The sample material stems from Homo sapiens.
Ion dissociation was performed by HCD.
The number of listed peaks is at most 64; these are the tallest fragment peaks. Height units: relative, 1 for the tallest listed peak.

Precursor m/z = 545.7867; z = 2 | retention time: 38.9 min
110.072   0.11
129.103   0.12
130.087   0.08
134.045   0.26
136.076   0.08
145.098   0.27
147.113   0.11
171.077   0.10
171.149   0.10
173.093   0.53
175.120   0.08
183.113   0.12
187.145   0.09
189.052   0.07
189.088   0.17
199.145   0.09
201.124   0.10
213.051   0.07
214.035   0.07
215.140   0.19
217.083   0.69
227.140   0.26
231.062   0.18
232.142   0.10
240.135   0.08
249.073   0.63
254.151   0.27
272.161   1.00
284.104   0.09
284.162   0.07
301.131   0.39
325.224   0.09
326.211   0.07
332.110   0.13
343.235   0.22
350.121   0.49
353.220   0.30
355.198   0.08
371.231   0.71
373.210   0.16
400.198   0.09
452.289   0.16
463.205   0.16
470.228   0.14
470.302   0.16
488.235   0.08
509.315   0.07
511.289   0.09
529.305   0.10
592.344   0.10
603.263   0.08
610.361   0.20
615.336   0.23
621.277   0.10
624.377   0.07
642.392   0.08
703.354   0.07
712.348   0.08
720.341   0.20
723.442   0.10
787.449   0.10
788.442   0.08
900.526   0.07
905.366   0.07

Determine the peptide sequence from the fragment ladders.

Neutral mass 1089.559 Da (precursor m/z 545.7867, 2+).

Beginning at water plus a proton (19.018), read the y ions from the C-terminus:
y1 134.045: +115.027 = D
y2 249.073: +115.028 = D
y3 350.121: +101.048 = T
y4 463.205: +113.084 = L/I
y6 621.277: +158.072 = maybe A + S, or G + T; order not shown
y7 720.341: +99.064 = V
Last y ion to whole peptide (MH+): 370.23 = residues left unassigned

For the b series, read from the N-terminus and start from a proton (1.007):
b2 173.093: +172.086 = maybe A + T; order not shown
b3 272.161: +99.068 = V
b4 371.231: +99.070 = V
b5 470.302: +99.071 = V

Result: [172.086 Da]VVV[158.072 Da]LTDD, incomplete where a mass is shown. Read L as L or I.

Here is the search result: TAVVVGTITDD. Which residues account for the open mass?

Gap 172.086 -> TA (172.085)
Gap 158.072 -> GT (158.069)
Total: 1089.555 Da calculated, 1089.559 Da from the precursor.

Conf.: high, 99%
Labelled peaks: [(134.045, "y1"), (145.098, "a2"), (171.149, "VV-CO internal"), (173.093, "b2"), (187.145, "TI-CO internal"), (189.088, "TD-CO internal"), (199.145, "VV internal"), (215.140, "TI internal"), (217.083, "TD internal"), (231.062, "y2-H2O"), (249.073, "y2"), (254.151, "b3-H2O"), (272.161, "b3"), (332.110, "y3-H2O"), (343.235, "a4"), (350.121, "y3"), (353.220, "b4-H2O"), (371.231, "b4"), (373.210, "GTIT internal"), (452.289, "b5-H2O"), (463.205, "y4"), (470.302, "b5"), (509.315, "b6-H2O"), (603.263, "y6-H2O"), (610.361, "b7-H2O"), (621.277, "y6"), (720.341, "y7"), (723.442, "b8-H2O")]